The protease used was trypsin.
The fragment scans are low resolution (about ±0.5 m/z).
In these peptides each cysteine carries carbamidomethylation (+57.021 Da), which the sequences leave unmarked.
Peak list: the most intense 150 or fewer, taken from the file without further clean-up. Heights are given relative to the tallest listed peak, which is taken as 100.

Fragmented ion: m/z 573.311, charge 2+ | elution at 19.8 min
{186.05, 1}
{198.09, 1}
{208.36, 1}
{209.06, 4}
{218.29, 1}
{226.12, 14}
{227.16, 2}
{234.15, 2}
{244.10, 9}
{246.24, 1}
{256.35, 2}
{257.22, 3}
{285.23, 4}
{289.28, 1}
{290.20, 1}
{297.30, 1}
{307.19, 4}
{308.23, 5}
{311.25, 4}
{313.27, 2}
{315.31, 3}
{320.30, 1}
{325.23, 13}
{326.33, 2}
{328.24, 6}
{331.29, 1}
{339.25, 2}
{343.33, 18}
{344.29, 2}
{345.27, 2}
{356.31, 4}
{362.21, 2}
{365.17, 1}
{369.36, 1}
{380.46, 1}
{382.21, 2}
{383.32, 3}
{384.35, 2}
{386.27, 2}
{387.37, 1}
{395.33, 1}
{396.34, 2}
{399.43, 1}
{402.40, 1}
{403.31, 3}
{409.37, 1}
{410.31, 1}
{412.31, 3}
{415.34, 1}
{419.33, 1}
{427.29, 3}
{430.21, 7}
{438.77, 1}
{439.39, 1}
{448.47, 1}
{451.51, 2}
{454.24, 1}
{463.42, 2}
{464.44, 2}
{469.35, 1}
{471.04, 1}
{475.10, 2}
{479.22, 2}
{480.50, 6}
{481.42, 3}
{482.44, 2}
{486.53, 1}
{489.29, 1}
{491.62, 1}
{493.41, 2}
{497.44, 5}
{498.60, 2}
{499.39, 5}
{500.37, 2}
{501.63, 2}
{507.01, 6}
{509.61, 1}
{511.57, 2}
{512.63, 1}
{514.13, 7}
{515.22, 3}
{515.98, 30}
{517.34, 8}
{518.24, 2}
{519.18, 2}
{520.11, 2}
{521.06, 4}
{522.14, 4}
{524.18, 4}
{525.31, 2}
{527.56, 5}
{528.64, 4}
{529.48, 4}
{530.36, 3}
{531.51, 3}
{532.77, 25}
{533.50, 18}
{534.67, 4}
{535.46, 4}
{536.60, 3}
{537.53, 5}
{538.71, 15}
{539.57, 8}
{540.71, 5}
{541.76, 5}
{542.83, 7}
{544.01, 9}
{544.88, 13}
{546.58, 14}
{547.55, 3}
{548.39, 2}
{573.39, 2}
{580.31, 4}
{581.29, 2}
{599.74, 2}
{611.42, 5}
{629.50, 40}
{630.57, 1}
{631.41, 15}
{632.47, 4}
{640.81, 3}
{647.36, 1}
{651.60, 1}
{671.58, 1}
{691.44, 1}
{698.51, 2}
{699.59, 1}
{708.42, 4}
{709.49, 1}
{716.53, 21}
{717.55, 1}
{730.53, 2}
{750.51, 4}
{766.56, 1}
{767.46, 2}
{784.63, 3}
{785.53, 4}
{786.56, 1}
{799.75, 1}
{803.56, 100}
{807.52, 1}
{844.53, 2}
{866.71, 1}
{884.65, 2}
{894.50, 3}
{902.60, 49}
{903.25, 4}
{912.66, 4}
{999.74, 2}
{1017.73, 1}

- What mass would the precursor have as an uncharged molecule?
  By the relation M = (m/z − 1.00728) × 2, M is 1144.607 Da.

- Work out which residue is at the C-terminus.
  K, that is, lysine.

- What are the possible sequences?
  DKVSSPGLQSK, probability 0.99

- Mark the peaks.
  226.12 is b2-18, 244.10 is b2, 325.23 is b3-18, 343.33 is b3, 345.27 is y3-17, 412.31 is b4-18, 499.39 is b5-18, 515.98 is y10^2+, 517.34 is b5, 518.24 is b5 isotope, 629.50 is y6, 630.57 is y6 isotope, 698.51 is y7-18, 699.59 is y7-18 isotope, 716.53 is y7, 717.55 is y7 isotope, 784.63 is b8, 785.53 is y8-18, 803.56 is y8, 894.50 is b9-18, 902.60 is y9, 912.66 is b9, 999.74 is b10

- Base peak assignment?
  Ion y8 is the peak at m/z 803.56: the last 8 residues (SSPGLQSK), charge 1+.

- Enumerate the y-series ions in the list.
  y6, y7, y8, y9 and y10.

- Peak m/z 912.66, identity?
  m/z 912.66 = b9; the first 9 residues (DKVSSPGLQ), charge 1+.